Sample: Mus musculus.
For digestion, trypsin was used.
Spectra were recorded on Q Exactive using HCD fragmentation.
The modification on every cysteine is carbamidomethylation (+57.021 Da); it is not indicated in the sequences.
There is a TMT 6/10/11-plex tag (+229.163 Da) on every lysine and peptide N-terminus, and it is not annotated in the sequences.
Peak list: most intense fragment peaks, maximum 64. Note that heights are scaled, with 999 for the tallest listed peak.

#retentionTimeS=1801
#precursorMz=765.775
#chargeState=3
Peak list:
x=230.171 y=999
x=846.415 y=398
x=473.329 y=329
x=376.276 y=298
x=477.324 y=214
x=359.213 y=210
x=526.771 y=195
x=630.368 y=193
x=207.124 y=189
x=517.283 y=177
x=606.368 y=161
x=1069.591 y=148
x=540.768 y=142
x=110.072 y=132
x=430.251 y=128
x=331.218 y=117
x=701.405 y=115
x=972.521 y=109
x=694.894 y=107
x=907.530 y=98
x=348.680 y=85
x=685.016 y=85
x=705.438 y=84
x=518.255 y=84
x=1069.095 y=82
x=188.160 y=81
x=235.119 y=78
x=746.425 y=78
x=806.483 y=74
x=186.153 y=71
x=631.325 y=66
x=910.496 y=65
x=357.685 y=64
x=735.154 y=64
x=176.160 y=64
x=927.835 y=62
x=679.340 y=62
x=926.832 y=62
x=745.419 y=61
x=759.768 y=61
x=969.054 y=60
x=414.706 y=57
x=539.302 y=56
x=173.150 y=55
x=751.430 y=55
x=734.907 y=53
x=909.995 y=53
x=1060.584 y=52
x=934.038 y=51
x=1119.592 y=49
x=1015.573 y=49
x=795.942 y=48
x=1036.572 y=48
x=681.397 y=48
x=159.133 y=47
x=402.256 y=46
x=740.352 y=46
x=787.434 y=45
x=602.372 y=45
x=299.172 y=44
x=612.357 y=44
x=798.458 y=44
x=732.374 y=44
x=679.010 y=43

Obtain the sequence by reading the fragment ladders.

With a charge of 3+, the precursor at m/z 765.775 amounts to 2294.303 Da as a neutral molecule.

y series (read from the C-terminus; start 19.018, water plus a proton):
y1 376.276: +357.258 = K(+229.16)
y2 477.324: +101.048 = T
y3 606.368: +129.044 = E
y4 705.438: +99.070 = V
y5 806.483: +101.045 = T
y6 907.530: +101.047 = T
y7 1036.572: +129.042 = E
Last y ion to whole peptide (MH+): 1258.74 = a gap, left open

The b ladder begins at 1.007 (a proton) and is read from the N-terminus:
b1 359.213: +358.206 = E with the terminal +229.16
b2 430.251: +71.038 = A
b3 517.283: +87.032 = S
b4 630.368: +113.085 = L/I
b5 701.405: +71.037 = A

Between the cleavages of b 701.405 and y 1036.572, by the precursor mass: 558.34 = a gap, left open

These steps get as far as EASLA{558.34}ETTVETK, leaving the gaps open. L = Leu or Ile.

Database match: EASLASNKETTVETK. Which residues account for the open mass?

558.34: SNK[+229.1629], 558.333 by calculation
Total: 2294.294 Da calculated, 2294.303 Da from the precursor.

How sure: 99%
Matched peaks: 230.171 = whole tag; 376.276 = y1; 477.324 = y2; 359.213 = b1; 630.368 = b4; 517.283 = b3; 606.368 = y3; 430.251 = b2; 331.218 = a1; 701.405 = b5; 694.894 = b9^2; 907.530 = y6; 705.438 = y4; 806.483 = y5; 910.496 = b13^2 iso1; 745.419 = b10^2; 759.768 = parent-H2O^3; 969.054 = y14^2; 909.995 = b13^2; 795.942 = b11^2; 1036.572 = y7; 402.256 = a2; 787.434 = b11-NH3^2; 602.372 = a4; 612.357 = b4-H2O